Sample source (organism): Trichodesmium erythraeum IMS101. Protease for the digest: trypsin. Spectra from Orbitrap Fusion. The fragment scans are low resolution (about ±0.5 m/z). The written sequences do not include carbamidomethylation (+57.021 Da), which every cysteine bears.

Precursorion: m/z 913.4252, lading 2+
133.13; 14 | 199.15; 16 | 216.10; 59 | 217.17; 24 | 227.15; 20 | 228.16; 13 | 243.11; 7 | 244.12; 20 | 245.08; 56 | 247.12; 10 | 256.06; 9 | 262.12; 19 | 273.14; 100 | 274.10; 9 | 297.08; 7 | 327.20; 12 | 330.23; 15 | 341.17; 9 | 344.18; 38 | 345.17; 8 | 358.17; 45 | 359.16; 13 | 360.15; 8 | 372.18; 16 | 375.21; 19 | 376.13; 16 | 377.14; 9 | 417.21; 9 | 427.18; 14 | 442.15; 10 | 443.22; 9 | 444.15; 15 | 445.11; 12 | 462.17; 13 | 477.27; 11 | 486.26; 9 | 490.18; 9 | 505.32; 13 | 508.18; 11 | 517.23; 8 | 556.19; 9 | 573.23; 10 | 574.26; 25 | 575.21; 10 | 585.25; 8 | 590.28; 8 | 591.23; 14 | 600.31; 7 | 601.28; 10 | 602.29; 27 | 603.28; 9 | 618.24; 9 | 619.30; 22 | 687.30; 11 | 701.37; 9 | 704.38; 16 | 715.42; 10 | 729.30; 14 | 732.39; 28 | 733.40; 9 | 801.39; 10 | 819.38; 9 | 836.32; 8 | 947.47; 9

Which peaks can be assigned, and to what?
273.14 is b3, 216.10 is b2, 245.08 is a3, 344.18 is a4, 244.12 is y2-H2O, 262.12 is y2, 372.18 is b4, 199.15 is b2-NH3, 729.30 is b7, 133.13 is y1, 508.18 is y4, 618.24 is y5-H2O, 490.18 is y4-H2O, 256.06 is b3-NH3, 701.37 is a7, 377.14 is y3, 836.32 is y7

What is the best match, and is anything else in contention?
SQGVPFIFNLSQMDEN [0.99]

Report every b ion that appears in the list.
b2, b3, b4 and b7.

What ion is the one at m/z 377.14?
For m/z 377.14, the assignment is y3: the last 3 residues (DEN), charge 1+.

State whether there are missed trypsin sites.
No.

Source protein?
SPFH domain, Band 7 family protein (Tery_1873, Q114E5), residues 265 to 280.